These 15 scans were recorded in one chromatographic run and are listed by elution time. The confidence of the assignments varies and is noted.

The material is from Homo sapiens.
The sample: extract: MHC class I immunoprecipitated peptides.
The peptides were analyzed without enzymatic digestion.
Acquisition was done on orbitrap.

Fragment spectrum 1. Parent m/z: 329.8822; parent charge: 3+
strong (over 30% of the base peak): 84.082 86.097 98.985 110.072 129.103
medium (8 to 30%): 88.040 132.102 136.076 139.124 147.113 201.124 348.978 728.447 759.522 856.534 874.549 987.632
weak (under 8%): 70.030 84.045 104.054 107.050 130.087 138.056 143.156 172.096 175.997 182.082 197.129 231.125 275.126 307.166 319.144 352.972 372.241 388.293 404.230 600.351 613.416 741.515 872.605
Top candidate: DLRSKKKL
Probability correct: 0.80
Runners-up: LKRDSKLK (0.15)
More than one peptide fits the precursor and some of the fragments.
Observed mass: 986.625 Da
What each peak is for the first candidate:
132.10,y1
388.29,y3
759.52,y6
872.61,y7
600.35,b5
728.45,b6
856.53,b7
741.52,y6-18
88.04,a1
201.12,a2
987.63,parent
84.08,K-17 immonium
86.10,L/I immonium

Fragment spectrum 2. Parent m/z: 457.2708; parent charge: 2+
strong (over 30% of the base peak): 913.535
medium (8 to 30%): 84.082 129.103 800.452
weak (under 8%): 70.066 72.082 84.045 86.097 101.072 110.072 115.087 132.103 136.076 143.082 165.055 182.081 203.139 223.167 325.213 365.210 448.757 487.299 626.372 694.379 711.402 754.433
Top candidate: AAQRQRAL
Probability correct: 0.90
Elemental formula: C37H68N16O11 | Protein match: Poly(U)-binding-splicing factor PUF60 (PUF60, Q9UHX1) | Taxon: Homo sapiens | Observed mass: 912.527 Da
What each peak is:
132.10,y1
203.14,y2
487.30,y4
143.08,b2
711.40,b6
626.37,y5-17
754.43,y6-17
694.38,b6-17
115.09,a2
448.76,parent-17^2
913.54,parent
84.05,Q-17 immonium
86.10,L/I immonium
101.07,Q immonium

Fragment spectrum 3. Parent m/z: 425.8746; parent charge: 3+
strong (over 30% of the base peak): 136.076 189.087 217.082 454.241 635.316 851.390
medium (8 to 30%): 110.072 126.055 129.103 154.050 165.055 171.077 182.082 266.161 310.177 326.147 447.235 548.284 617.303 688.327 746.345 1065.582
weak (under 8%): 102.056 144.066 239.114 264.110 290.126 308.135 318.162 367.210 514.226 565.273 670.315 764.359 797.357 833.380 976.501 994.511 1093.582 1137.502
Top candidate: none found
Observed mass: 1274.602 Da

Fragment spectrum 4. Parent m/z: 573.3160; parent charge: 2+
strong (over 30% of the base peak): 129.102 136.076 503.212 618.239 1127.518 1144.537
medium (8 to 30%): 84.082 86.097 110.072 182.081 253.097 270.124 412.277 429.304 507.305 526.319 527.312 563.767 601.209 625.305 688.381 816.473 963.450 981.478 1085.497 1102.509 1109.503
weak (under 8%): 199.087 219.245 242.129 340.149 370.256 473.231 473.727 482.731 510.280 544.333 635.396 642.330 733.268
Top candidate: unknown
Observed mass: 1144.617 Da

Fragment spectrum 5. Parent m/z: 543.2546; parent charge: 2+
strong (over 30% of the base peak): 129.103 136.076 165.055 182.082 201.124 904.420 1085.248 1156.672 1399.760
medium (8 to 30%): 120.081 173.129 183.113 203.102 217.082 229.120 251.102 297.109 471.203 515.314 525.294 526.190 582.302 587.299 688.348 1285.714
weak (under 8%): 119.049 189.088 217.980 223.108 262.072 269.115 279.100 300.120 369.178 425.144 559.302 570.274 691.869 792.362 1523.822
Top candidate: KMNNVTTDY
Probability correct: 0.90
Elemental formula: C45H72N12O17S | Protein match: 1-phosphatidylinositol 4,5-bisphosphate phosphodiesterase eta-1 (PLCH1, Q4KWH8) | Taxon: Homo sapiens | Observed mass: 1084.495 Da
What each peak is:
182.08,y1
297.11,y2
587.30,b5
688.35,b6
904.42,b8
279.10,y2-18
471.20,b4-17
570.27,b5-17
559.30,a5
136.08,Y immonium

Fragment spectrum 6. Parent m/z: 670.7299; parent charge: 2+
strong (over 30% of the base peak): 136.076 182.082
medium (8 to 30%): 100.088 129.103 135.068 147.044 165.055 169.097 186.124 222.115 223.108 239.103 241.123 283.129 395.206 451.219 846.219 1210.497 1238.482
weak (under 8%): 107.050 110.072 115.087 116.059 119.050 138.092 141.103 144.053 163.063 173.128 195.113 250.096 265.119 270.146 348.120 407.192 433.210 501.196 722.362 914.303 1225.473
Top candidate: unassigned
Observed mass: 1339.445 Da

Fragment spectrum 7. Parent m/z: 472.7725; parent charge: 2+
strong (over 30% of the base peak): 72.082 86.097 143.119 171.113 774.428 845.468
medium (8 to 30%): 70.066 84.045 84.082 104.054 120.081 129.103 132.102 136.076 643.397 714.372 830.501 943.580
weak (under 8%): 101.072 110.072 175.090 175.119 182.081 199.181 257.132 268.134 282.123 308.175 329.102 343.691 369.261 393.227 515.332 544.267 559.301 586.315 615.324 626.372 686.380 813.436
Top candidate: VAMQRQVL
Probability correct: 0.99
Elemental formula: C40H73N13O11S | Protein match: Kinesin-like protein KIFC3 (KIFC3, Q9BVG8) | Taxon: Homo sapiens | Observed mass: 943.530 Da
What each peak is:
132.10,y1
515.33,y4
643.40,y5
774.43,y6
845.47,y7
171.11,b2
586.32,b5
714.37,b6
813.44,b7
143.12,a2
686.38,a6
544.27,internal MQRQ
72.08,V immonium
84.05,Q-17 immonium
86.10,L/I immonium
101.07,Q immonium
104.05,M immonium

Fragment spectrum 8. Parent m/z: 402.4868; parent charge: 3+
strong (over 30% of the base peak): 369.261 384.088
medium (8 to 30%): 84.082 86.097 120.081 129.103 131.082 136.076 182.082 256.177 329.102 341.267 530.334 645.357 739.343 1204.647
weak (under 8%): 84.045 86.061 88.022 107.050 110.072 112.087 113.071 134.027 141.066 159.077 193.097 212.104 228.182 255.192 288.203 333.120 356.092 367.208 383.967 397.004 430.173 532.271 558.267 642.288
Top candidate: unassigned
Observed mass: 1204.439 Da

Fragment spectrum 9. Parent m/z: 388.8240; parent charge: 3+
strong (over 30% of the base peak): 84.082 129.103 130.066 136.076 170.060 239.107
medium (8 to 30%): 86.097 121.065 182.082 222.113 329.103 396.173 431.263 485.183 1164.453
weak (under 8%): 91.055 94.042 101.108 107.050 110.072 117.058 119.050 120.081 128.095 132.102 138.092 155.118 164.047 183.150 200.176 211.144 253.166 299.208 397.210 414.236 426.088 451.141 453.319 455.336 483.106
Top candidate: not identified
Observed mass: 1163.450 Da

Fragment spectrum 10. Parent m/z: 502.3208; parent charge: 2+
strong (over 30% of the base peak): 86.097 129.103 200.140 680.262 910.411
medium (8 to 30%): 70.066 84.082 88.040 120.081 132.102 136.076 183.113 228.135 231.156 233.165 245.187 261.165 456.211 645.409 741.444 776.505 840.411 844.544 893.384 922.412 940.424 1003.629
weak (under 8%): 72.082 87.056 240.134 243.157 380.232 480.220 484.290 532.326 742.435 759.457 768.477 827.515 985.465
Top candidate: NLKQKFIL
Probability correct: 0.75
Observed mass: 1002.627 Da
What each peak is:
132.10,y1
245.19,y2
776.51,y6
228.14,b2
484.29,b4
759.46,b6
380.23,b6^2
741.44,b6-18
742.44,b6-17
87.06,a1
200.14,a2
1003.63,parent
532.33,internal KQKF
84.08,K-17 immonium
86.10,L/I immonium
120.08,F immonium

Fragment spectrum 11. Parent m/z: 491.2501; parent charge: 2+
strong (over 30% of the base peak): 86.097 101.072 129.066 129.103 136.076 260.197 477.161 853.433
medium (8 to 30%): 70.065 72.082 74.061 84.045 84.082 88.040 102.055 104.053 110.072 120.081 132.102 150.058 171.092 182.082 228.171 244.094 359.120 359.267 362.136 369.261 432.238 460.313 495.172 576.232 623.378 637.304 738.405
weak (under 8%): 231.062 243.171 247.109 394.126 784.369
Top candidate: GADDYTVKL
Probability correct: 0.85
Runners-up: GADDYSLKL (0.10)
More than one peptide fits the precursor and some of the fragments.
Elemental formula: C43H68N10O16 | Protein match: U3 small nucleolar RNA-associated protein 15 homolog (UTP15, Q8TED0) | Taxon: Homo sapiens | Observed mass: 980.486 Da
What each peak is for the first candidate:
132.10,y1
260.20,y2
359.27,y3
460.31,y4
623.38,y5
738.41,y6
853.43,y7
129.07,b2
244.09,b3
359.12,b4
243.17,y2-17
101.07,a2
228.17,internal VK
231.06,internal DD
394.13,internal DDY
495.17,internal DDYT
72.08,V immonium
74.06,T immonium
84.08,K-17 immonium
86.10,L/I immonium
88.04,D immonium
136.08,Y immonium

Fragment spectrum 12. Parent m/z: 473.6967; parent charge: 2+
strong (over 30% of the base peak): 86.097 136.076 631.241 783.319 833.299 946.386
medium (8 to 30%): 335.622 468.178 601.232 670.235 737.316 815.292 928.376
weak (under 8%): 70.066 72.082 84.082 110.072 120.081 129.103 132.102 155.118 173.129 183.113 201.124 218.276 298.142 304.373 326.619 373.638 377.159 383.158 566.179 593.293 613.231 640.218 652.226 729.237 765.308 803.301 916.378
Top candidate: TVDSQM[Oxidation]SY
Probability correct: 0.55
Observed mass: 945.379 Da
What each peak is:
631.24,y5
201.12,b2
765.31,b7
613.23,y5-18
729.24,y6-17
183.11,b2-18
298.14,b3-18
173.13,a2
737.32,a7
946.39,parent
72.08,V immonium
136.08,Y immonium

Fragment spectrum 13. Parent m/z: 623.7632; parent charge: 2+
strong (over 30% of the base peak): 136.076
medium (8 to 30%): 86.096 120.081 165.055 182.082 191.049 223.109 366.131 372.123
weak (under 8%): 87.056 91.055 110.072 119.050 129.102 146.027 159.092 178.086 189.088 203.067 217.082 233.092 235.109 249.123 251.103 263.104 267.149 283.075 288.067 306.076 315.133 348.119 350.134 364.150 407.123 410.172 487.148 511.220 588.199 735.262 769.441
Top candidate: no reliable match
Observed mass: 1245.512 Da

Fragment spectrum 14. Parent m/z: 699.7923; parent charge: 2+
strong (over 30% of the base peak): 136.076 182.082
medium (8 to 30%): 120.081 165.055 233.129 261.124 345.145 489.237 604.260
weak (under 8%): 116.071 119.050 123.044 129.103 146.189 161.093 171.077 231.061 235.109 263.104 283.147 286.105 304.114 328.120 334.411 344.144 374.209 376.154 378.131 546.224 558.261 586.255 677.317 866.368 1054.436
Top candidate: STDPYLDDFYY
Probability correct: 0.90
Elemental formula: C66H83N11O23 | Protein match: Protein PAT1 homolog 1 (PATL1, Q86TB9) | Taxon: Homo sapiens | Observed mass: 1397.570 Da
What each peak is:
182.08,y1
345.15,y2
304.11,b3
677.32,b6
1054.44,b9
171.08,b2-18
286.11,b3-18
546.22,b5-18
161.09,a2
231.06,internal DD
233.13,internal PY-28
235.11,internal DF-28
261.12,internal PY
263.10,internal DF
344.14,internal LDD
374.21,internal PYL
376.15,internal DPY
378.13,internal DDF
489.24,internal DPYL
604.26,internal PYLDD
120.08,F immonium
136.08,Y immonium

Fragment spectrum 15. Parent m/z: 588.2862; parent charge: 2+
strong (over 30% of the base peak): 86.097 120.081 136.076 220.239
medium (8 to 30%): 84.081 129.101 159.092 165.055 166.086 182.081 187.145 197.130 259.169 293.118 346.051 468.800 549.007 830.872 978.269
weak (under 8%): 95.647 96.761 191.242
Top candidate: not identified
Observed mass: 1174.558 Da